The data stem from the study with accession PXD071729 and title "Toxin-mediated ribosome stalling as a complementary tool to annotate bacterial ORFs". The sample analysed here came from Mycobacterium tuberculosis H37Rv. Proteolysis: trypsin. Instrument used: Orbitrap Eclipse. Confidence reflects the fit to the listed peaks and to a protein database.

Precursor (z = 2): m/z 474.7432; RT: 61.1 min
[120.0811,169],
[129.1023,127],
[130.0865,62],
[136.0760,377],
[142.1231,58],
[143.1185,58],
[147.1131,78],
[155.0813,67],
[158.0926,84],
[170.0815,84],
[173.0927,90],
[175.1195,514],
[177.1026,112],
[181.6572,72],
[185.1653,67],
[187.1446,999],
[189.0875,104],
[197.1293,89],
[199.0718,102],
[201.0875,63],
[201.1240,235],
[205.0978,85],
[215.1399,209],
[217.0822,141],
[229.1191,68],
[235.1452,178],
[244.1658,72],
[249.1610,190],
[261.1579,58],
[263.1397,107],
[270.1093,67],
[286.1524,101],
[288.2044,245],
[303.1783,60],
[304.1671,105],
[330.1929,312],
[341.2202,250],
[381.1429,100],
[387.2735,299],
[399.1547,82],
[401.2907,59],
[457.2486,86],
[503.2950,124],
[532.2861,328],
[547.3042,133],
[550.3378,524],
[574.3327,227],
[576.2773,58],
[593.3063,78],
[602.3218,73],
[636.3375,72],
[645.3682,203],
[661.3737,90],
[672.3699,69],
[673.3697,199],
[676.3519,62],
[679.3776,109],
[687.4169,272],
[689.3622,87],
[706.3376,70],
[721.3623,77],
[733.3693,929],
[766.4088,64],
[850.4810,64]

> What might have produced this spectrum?
[-17.0265]-QASEYVIR
P(correct): 99%

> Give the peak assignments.
136.0760 imm. Y; 155.0813 a2; 158.0926 y1-NH3; 175.1195 y1; 270.1093 b3; 288.2044 y2; 381.1429 b4-H2O; 387.2735 y3; 399.1547 b4; 550.3378 y4; 661.3737 y5-H2O; 679.3776 y5; 766.4088 y6
Another precursor seems to contribute: GFVLGATAGR (2+), giving 205.0978 b2; 303.1783 y3; 304.1671 b3; 532.2861 y6; 645.3682 y7